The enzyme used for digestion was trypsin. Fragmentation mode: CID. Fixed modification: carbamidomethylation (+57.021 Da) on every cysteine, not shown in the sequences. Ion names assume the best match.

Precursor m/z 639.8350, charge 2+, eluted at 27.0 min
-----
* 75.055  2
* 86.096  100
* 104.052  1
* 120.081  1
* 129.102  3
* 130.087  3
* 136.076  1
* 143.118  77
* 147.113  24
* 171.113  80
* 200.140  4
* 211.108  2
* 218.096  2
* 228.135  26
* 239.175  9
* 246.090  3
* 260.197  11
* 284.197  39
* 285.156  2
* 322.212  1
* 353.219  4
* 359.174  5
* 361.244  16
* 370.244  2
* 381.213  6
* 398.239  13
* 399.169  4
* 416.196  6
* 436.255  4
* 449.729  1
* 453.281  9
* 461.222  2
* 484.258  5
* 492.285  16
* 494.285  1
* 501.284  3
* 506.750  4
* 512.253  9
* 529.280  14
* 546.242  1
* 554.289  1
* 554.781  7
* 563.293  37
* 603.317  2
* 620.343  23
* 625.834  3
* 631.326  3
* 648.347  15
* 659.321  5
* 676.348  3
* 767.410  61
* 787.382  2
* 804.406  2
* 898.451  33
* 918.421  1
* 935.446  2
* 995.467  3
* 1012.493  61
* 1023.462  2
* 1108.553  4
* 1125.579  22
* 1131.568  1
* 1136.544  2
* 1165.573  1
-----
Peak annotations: nothing assigned
Shortlist: not identified